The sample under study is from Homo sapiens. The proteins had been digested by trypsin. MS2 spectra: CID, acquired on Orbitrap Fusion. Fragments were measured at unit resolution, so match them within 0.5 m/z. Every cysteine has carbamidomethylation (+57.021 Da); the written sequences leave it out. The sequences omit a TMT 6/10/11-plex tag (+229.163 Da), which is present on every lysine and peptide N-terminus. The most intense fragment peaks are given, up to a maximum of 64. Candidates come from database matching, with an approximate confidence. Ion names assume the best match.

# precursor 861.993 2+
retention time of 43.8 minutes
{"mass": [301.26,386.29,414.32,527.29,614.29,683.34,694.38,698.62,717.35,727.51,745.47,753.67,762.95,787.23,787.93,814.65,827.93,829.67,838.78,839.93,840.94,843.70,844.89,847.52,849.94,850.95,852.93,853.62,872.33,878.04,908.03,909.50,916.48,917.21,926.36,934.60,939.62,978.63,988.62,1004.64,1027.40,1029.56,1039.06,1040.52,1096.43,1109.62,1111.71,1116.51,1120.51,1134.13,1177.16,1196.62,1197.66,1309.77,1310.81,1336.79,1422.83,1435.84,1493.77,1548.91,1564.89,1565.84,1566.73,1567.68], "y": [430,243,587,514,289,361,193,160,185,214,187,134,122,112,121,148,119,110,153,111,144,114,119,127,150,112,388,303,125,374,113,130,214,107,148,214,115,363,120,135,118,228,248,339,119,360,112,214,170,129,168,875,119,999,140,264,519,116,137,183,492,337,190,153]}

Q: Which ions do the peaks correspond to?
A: 694.38: y6, 978.63: y9, 1109.62: y10, 1196.62: y11, 1309.77: y12, 1422.83: y13, 301.26: b1, 414.32: b2, 527.29: b3, 614.29: b4, 745.47: b5, 916.48: b7, 1029.56: b8, 1116.51: b9, 1336.79: b11, 1435.84: b12, 1548.91: b13, 847.52: y8-NH3, 727.51: b5-H2O, 386.29: a2, 717.35: a5, 852.93: precursor-H2O²⁺, 1197.66: y11 isotope, 1310.81: y12 isotope

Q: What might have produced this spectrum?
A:
* AILSMNGLSYGVIR	99%